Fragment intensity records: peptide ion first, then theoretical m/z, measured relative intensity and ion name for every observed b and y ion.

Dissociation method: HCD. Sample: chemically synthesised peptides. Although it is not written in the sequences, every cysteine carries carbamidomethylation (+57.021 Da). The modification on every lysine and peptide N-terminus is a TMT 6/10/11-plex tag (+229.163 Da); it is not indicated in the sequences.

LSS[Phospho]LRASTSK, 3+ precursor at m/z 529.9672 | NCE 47
1) (282.68 2) "y3^2"
2) (343.25 100) "b1"
3) (376.28 76) "y1"
4) (430.29 26) "b2"
5) (439.77 9) "y6^2"
6) (463.31 100) "y2"
7) (496.31 25) "y7^2"
8) (564.36 46) "y3"
9) (651.39 63) "y4"
10) (722.42 47) "y5"

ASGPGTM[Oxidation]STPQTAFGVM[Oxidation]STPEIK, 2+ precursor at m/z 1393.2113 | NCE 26
1) (301.21 9) "b1"
2) (376.28 64) "y1"
3) (388.24 8) "b2"
4) (445.26 9) "b3"
5) (489.36 26) "y2"
6) (599.34 5) "b5"
7) (700.38 9) "b6"
8) (715.46 100) "y4"
9) (816.50 11) "y5"
10) (847.42 12) "b7"
11) (903.53 16) "y6"
12) (934.45 6) "b8"
13) (1035.50 57) "b9"
14) (1050.57 19) "y7"
15) (1149.64 6) "y8"
16) (1171.08 5) "y20^2"
17) (1199.60 7) "y21^2"
18) (1206.66 21) "y9"
19) (1243.11 5) "y22^2"
20) (1260.61 7) "b11"
21) (1353.73 17) "y10"
22) (1424.77 5) "y11"
23) (1432.69 10) "b13"
24) (1750.92 10) "y14"

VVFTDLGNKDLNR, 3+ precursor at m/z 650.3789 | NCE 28
1) (175.12 6) "y1"
2) (329.24 8) "b1"
3) (402.25 24) "y3"
4) (428.31 4) "b2"
5) (523.30 2) "y7^2"
6) (575.38 2) "b3"
7) (579.84 100) "y8^2"
8) (687.88 2) "y10^2"
9) (716.93 2) "b9^2"
10) (761.41 3) "y11^2"
11) (774.45 21) "b10^2"
12) (791.45 22) "b5"
13) (810.95 6) "y12^2"
14) (830.99 1) "b11^2"
15) (888.01 6) "b12^2"

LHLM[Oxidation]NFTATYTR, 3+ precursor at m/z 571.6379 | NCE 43
1) (175.12 33) "y1"
2) (240.66 21) "b2^2"
3) (276.17 4) "y2"
4) (297.20 18) "b3^2"
5) (343.25 59) "b1"
6) (370.72 12) "b4^2"
7) (427.74 6) "b5^2"
8) (439.23 7) "y3"
9) (480.31 100) "b2"
10) (540.28 10) "y4"
11) (593.40 12) "b3"
12) (611.31 19) "y5"
13) (712.36 17) "y6"
14) (740.43 2) "b4"
15) (854.48 1) "b5"
16) (859.43 4) "y7"
17) (973.47 4) "y8"

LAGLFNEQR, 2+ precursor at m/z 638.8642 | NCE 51
1) (175.12 56) "y1"
2) (303.18 36) "y2"
3) (343.25 43) "b1"
4) (414.29 33) "b2"
5) (432.22 4) "y3"
6) (471.31 100) "b3"
7) (546.26 4) "y4"
8) (584.40 43) "b4"
9) (693.33 4) "y5"
10) (731.47 8) "b5"
11) (845.51 3) "b6"
12) (863.44 2) "y7"
13) (934.47 3) "y8"

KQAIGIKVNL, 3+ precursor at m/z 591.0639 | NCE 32
1) (132.10 2) "y1"
2) (246.14 8) "y2"
3) (294.22 26) "b1^2"
4) (345.21 2) "y3"
5) (358.25 42) "b2^2"
6) (393.77 100) "b3^2"
7) (450.31 79) "b4^2"
8) (478.82 43) "b5^2"
9) (535.36 30) "b6^2"
10) (587.43 9) "b1"
11) (702.47 29) "y4"
12) (713.99 16) "b7^2"
13) (715.49 8) "b2"
14) (763.52 7) "b8^2"
15) (786.52 12) "b3"
16) (815.56 9) "y5"
17) (872.58 64) "y6"
18) (899.61 5) "b4"
19) (956.63 9) "b5"
20) (985.66 16) "y7"
21) (1056.70 8) "y8"
22) (1069.71 7) "b6"
23) (1184.76 7) "y9"

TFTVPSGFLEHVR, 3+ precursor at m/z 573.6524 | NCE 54
1) (175.12 43) "y1"
2) (206.13 3) "y3^2"
3) (274.19 12) "y2"
4) (331.22 100) "b1"
5) (411.25 22) "y3"
6) (478.29 78) "b2"
7) (540.29 11) "y4"
8) (579.33 58) "b3"
9) (653.37 7) "y5"
10) (678.40 9) "b4"
11) (800.44 2) "y6"
12) (857.46 4) "y7"
13) (944.49 8) "y8"
14) (1041.55 3) "y9"

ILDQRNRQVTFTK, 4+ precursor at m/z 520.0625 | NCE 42
1) (343.25 28) "b1"
2) (375.89 2) "b7^3"
3) (376.28 29) "y1"
4) (456.34 18) "b2"
5) (460.28 1) "y9^3"
6) (477.32 46) "y2"
7) (485.29 2) "b6^2"
8) (502.96 73) "y10^3"
9) (554.84 12) "y7^2"
10) (563.34 9) "b7^2"
11) (571.37 100) "b3"
12) (611.86 5) "y8^2"
13) (624.39 24) "y3"
14) (627.37 1) "b8^2"
15) (699.42 2) "b4"
16) (725.44 15) "y4"
17) (824.51 3) "y5"
18) (952.57 2) "y6"

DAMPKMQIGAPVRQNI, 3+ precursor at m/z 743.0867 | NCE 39
1) (132.10 4) "y1"
2) (345.20 100) "b1"
3) (416.23 90) "b2"
4) (501.30 45) "b5^2"
5) (530.30 7) "y4"
6) (547.27 80) "b3"
7) (566.82 35) "b6^2"
8) (629.37 5) "y5"
9) (630.85 80) "b7^2"
10) (687.39 26) "b8^2"
11) (715.90 62) "b9^2"
12) (726.43 28) "y6"
13) (751.42 61) "b10^2"
14) (792.47 6) "y12^2"
15) (797.46 11) "y7"
16) (840.99 31) "y13^2"
17) (849.48 11) "b12^2"
18) (854.48 51) "y8"
19) (906.51 10) "y14^2"
20) (942.03 13) "y15^2"
21) (967.57 21) "y9"
22) (1095.63 15) "y10"
23) (1226.67 15) "y11"